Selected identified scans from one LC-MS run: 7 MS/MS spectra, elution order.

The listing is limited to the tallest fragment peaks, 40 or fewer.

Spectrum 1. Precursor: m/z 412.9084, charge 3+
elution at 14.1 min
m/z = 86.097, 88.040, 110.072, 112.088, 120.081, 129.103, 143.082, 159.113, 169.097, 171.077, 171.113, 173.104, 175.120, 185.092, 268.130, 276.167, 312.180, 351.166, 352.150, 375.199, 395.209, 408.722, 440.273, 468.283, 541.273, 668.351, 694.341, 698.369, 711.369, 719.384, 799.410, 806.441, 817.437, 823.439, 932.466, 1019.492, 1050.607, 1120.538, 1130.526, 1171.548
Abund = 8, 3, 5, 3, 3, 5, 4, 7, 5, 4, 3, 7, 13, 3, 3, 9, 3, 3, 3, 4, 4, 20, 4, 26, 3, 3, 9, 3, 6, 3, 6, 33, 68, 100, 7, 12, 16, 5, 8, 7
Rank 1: SVFRAHVKHR (probable, 90%)
PTMs: none | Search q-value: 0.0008 | From protein: Large ribosomal subunit protein uL2 (RPL8, P62917) | Species: Homo sapiens | Precursor neutral mass: 1235.703 Da
What each peak is: 110.072 (imm(H)) | 112.088 (imm(R-NH3)) | 120.081 (imm(F)) | 159.113 (a(2)+) | 169.097 (b(2)-H2O+) | 175.120 (y(1)+) | 312.180 (y(2)+) | 440.273 (y(3)+) | 698.369 (b(6)+) | 1050.607 (y(8)+)

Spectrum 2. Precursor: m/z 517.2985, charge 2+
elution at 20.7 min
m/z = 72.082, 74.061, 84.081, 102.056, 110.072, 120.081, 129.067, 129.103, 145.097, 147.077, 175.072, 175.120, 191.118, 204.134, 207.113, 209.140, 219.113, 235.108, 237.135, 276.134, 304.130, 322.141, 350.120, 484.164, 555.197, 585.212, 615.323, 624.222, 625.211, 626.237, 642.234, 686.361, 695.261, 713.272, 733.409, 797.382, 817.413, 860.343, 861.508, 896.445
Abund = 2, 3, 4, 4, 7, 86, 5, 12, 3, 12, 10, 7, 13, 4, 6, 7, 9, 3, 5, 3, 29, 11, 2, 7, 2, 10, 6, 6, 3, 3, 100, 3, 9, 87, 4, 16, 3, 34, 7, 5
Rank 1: TAKETVTVGK (probable, 90%)
PTMs: none | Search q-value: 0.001 | From protein: DmX-like protein 2 (DMXL2, Q8TDJ6) | Species: Homo sapiens | Precursor neutral mass: 1032.582 Da
What each peak is: 72.082 (imm(V)) | 74.061 (a(1)+) | 84.081 (imm(K-NH3)) | 102.056 (imm(E)) | 129.103 (y(1)-H2O+) | 145.097 (a(2)+) | 204.134 (y(2)+) | 733.409 (y(7)+) | 861.508 (y(8)+)

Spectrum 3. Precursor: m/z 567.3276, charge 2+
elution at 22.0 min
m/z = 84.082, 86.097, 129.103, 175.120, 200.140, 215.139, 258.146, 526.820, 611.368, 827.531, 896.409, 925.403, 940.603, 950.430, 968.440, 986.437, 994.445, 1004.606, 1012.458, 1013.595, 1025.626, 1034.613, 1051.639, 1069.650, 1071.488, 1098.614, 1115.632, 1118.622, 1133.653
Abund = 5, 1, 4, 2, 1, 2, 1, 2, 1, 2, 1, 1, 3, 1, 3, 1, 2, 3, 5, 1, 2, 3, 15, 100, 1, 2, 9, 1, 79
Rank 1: ELAKIM[Oxidation]RTR (probable, 90%)
PTMs: oxidation on M6 | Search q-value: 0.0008 | From protein: Vacuolar protein sorting-associated protein 53 homolog (VPS53, Q5VIR6) | Species: Homo sapiens | Precursor neutral mass: 1132.641 Da
What each peak is: 84.082 (imm(K-NH3)) | 86.097 (imm(L/I)) | 175.120 (y(1)+) | 215.139 (a(2)+) | 940.603 (y(8)-CH4SO+) | 1004.606 (y(8)+) | 1133.653 (prec+)

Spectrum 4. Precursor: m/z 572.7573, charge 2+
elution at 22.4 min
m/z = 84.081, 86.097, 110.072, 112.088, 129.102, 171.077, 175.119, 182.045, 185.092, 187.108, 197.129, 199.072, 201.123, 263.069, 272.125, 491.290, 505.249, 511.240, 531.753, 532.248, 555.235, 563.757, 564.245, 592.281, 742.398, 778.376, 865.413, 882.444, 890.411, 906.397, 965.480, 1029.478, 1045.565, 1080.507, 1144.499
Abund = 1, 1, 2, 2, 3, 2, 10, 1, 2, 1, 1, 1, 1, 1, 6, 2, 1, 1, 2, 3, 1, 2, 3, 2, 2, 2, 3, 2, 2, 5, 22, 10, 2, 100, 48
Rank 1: DM[Oxidation]SSVYRDR (probable, 90%)
PTMs: oxidation on M2 | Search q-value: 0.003 | From protein: BMP-2-inducible protein kinase (BMP2K, Q9NSY1) | Species: Homo sapiens | Precursor neutral mass: 1143.500 Da
What each peak is: 112.088 (imm(R-NH3)) | 175.119 (y(1)+) | 199.072 (b(2)-CH4SO+) | 263.069 (b(2)+) | 563.757 (prec-H2O++) | 564.245 (prec-NH3++) | 592.281 (y(4)-NH3+) | 778.376 (y(6)-NH3+) | 865.413 (y(7)-NH3+) | 882.444 (y(7)+) | 906.397 (b(8)-CH4SO+) | 965.480 (y(8)-CH4SO+) | 1029.478 (y(8)+) | 1144.499 (prec+)

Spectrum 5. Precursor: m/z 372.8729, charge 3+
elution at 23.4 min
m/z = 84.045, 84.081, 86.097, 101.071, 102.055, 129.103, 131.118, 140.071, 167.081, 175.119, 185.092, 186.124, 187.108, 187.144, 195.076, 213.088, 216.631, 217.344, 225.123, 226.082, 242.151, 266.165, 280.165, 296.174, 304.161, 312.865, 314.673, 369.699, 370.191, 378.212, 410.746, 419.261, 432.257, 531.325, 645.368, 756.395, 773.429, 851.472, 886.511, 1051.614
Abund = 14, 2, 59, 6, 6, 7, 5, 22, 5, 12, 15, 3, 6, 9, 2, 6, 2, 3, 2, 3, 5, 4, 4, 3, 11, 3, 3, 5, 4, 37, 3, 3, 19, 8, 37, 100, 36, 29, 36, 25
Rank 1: ETLQNVKER (confident, 99%)
PTMs: none | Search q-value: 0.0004 | From protein: Vacuolar protein sorting-associated protein 26C (VPS26C, O14972) | Species: Homo sapiens | Precursor neutral mass: 1115.597 Da
What each peak is: 84.045 (imm(E-H2O)) | 84.081 (imm(K-NH3)) | 86.097 (imm(L/I)) | 101.071 (imm(Q)) | 102.055 (a(1)+) | 175.119 (y(1)+) | 213.088 (b(2)-H2O+) | 216.631 (y(3)++) | 242.151 (int. LQ) | 266.165 (y(4)++) | 296.174 (y(7)+++) | 304.161 (y(2)+) | 314.673 (y(5)-NH3++) | 378.212 (y(6)-H2O++) | 432.257 (y(3)+) | 531.325 (y(4)+) | 645.368 (y(5)+) | 756.395 (y(6)-NH3+) | 773.429 (y(6)+) | 886.511 (y(7)+)

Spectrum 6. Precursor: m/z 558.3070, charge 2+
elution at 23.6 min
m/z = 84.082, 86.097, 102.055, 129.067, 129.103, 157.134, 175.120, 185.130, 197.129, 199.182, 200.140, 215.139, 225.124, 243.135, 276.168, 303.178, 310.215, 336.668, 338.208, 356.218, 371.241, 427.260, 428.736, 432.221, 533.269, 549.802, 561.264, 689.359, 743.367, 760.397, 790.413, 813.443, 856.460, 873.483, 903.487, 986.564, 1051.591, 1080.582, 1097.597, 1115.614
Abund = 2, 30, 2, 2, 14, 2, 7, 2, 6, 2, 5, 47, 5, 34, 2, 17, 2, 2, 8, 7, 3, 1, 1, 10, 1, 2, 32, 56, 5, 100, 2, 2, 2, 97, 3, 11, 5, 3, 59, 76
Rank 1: EIIAKEEQR (confident, 99%)
PTMs: none | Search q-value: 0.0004 | From protein: Ubiquitin carboxyl-terminal hydrolase 22 (USP22, Q9UPT9) | Species: Homo sapiens | Precursor neutral mass: 1114.599 Da
What each peak is: 84.082 (imm(K-NH3)) | 86.097 (imm(L/I)) | 102.055 (a(1)+) | 157.134 (int. IA-CO) | 175.120 (y(1)+) | 185.130 (int. IA) | 200.140 (int. AK) | 215.139 (a(2)+) | 225.124 (b(2)-H2O+) | 243.135 (b(2)+) | 303.178 (y(2)+) | 336.668 (y(5)-NH3++) | 338.208 (b(3)-H2O+) | 356.218 (b(3)+) | 427.260 (b(4)+) | 428.736 (y(7)-NH3++) | 432.221 (y(3)+) | 561.264 (y(4)+) | 689.359 (y(5)+) | 743.367 (y(6)-NH3+) | 760.397 (y(6)+) | 813.443 (b(7)+) | 856.460 (y(7)-NH3+) | 873.483 (y(7)+) | 986.564 (y(8)+) | 1115.614 (prec+)

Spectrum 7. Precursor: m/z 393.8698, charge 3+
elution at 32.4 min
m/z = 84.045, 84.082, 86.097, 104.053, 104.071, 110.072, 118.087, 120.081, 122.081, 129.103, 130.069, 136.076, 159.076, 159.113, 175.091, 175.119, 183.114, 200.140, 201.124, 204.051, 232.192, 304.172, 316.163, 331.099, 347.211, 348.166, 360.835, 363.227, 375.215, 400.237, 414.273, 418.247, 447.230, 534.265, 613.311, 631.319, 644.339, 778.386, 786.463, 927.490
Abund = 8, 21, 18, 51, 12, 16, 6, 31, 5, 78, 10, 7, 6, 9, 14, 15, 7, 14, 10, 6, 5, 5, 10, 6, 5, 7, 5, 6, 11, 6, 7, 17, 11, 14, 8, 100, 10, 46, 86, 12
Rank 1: MAAKFPSGSQR (confident, 99%)
PTMs: none | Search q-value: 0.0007 | From protein: Splicing regulator SDE2 (SDE2, Q6IQ49) | Species: Homo sapiens | Precursor neutral mass: 1178.588 Da
What each peak is: 84.045 (imm(Q-NH3)) | 84.082 (imm(K-NH3)) | 104.053 (imm(M)) | 120.081 (imm(F)) | 175.091 (a(2)+) | 175.119 (y(1)+) | 200.140 (int. AK) | 316.163 (y(6)++) | 347.211 (int. AKF) | 418.247 (int. AAKF) | 447.230 (y(4)+) | 534.265 (y(5)+) | 613.311 (y(6)-H2O+) | 631.319 (y(6)+) | 778.386 (y(7)+)

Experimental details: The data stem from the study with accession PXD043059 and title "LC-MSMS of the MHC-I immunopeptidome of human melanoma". Taxon: Homo sapiens. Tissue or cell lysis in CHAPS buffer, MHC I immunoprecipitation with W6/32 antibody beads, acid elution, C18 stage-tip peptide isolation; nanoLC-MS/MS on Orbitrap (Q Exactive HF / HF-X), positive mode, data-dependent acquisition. Sample conditions: extract: MHC class I immunoprecipitated peptides. The peptides went into the measurement without being digested by a protease.